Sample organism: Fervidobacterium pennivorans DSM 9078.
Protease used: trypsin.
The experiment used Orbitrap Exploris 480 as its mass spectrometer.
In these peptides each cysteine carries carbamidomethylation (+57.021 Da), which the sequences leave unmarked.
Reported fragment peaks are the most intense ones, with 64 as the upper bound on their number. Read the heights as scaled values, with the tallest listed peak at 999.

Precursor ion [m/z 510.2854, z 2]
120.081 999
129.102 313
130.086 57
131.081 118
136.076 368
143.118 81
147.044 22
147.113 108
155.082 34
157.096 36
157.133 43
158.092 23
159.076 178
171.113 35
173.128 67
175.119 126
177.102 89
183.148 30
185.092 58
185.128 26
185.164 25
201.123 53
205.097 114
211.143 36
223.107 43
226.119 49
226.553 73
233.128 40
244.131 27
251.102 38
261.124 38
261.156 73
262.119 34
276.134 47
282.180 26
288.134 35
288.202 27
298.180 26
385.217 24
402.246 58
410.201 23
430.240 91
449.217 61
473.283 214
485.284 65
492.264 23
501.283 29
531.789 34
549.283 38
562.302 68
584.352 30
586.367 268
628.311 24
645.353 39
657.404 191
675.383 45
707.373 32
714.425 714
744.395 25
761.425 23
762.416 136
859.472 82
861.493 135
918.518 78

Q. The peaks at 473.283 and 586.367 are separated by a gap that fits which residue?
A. Gap of 113.084 observed, consistent with residue mass 113.084 for leucine or isoleucine (L/I).

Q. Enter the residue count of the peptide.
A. 10 amino acid residues.

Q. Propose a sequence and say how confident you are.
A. TGFGALANIR
Conf.: confident, 99%
Close rivals: none

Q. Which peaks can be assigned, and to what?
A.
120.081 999 imm. F
129.102 313 unassigned
130.086 57 unassigned
131.081 118 a2
136.076 368 unassigned
143.118 81 unassigned
147.044 22 unassigned
147.113 108 unassigned
155.082 34 unassigned
157.096 36 unassigned
157.133 43 int. AL-CO
158.092 23 y1-NH3
159.076 178 b2
171.113 35 unassigned
173.128 67 unassigned
175.119 126 y1
177.102 89 int. GF-CO
183.148 30 unassigned
185.092 58 unassigned
185.128 26 int. AL
185.164 25 unassigned
201.123 53 unassigned
205.097 114 int. GF
211.143 36 unassigned
223.107 43 unassigned
226.119 49 unassigned
226.553 73 unassigned
233.128 40 unassigned
244.131 27 unassigned
251.102 38 unassigned
261.124 38 unassigned
261.156 73 unassigned
262.119 34 int. GFG
276.134 47 int. FGA
282.180 26 unassigned
288.134 35 b3-H2O
288.202 27 y2
298.180 26 unassigned
385.217 24 y3-NH3
402.246 58 y3
410.201 23 unassigned
430.240 91 unassigned
449.217 61 unassigned
473.283 214 y4
485.284 65 unassigned
492.264 23 unassigned
501.283 29 parent-H2O^2+
531.789 34 unassigned
549.283 38 unassigned
562.302 68 unassigned
584.352 30 unassigned
586.367 268 y5
628.311 24 unassigned
645.353 39 unassigned
657.404 191 y6
675.383 45 unassigned
707.373 32 unassigned
714.425 714 y7
744.395 25 unassigned
761.425 23 unassigned
762.416 136 unassigned
859.472 82 unassigned
861.493 135 y8
918.518 78 y9

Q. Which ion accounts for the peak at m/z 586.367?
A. The ion observed at m/z 586.367 is y5. It represents the last 5 residues (LANIR), charge 1+.